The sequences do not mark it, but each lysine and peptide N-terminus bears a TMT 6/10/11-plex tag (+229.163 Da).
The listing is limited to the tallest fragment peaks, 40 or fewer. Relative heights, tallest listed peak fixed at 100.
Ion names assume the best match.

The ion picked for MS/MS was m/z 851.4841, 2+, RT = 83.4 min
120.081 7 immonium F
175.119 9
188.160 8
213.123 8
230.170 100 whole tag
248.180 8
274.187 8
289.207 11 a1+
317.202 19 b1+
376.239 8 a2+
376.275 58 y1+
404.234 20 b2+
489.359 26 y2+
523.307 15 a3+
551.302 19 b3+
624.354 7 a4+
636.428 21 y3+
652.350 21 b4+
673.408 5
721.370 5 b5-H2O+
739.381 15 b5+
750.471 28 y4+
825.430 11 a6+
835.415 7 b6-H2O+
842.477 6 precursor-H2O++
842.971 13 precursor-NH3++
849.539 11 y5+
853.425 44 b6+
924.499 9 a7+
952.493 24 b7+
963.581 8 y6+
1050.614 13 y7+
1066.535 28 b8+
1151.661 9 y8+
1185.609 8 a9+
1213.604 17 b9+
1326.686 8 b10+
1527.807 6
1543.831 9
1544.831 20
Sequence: SSFTSNVNFLK [confident]
Mods: only the fixed ones
Theoretical neutral mass: 1700.9503 Da
Precursor mass error: +2.0 ppm
Bonds covered: 10 of 10
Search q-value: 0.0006
Measured neutral mass: 1700.954 Da

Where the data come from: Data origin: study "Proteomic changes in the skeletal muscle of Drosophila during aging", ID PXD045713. The sample is from Drosophila melanogaster. Sample details: run type: fraction series; strain: w1118; material: thorax (skeletal muscle), male; mixed conditions: age 1 week and 8 weeks; fraction: 7. The peptides come from proteins digested with trypsin. Instrument: Orbitrap Fusion (fragmentation by HCD).